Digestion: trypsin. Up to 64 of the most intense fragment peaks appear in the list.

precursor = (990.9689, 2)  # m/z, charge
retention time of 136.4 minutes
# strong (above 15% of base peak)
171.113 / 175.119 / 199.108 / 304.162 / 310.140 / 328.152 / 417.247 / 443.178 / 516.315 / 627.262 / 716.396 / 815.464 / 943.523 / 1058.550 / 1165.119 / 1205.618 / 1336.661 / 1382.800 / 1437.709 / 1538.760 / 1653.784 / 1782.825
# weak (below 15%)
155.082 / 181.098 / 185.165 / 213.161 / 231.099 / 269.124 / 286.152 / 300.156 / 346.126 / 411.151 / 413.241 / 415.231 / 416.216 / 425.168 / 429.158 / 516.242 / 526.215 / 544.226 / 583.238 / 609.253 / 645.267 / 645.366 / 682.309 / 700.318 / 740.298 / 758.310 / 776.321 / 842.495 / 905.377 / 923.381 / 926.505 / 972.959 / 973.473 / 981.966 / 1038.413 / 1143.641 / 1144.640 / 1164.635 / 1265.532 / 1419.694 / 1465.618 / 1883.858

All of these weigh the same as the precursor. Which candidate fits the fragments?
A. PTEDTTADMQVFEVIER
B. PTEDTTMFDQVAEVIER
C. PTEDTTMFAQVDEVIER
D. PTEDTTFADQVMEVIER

B
How many b and y ions does each candidate match? 17 for A, 24 for B, 21 for C and 17 for D.

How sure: 0.99
Peak annotations: a2 at 171.11 | y1 at 175.12 | b2-18 at 181.10 | internal-VI-28 at 185.17 | b2 at 199.11 | internal-VI at 213.16 | internal-TE at 231.10 | y2-18 at 286.15 | a3 at 300.16 | y2 at 304.16 | b3-18 at 310.14 | b3 at 328.15 | internal-TED at 346.13 | internal-AEVI at 413.24 | y3 at 417.25 | b4-18 at 425.17 | b4 at 443.18 | y4 at 516.32 | b5-18 at 526.22 | b5 at 544.23 | b6-18 at 627.26 | y6 at 716.40 | b7-18 at 758.31 | b7 at 776.32 | y7 at 815.46 | b8-18 at 905.38 | b8 at 923.38 | y8-17 at 926.51 | y8 at 943.52 | p-18(2+) at 981.97 | b9 at 1038.41 | y9 at 1058.55 | y10 at 1205.62 | b11 at 1265.53 | y11 at 1336.66 | y12-18 at 1419.69 | y12 at 1437.71 | b13 at 1465.62 | y13 at 1538.76 | y14 at 1653.78 | y15 at 1782.83 | y16 at 1883.86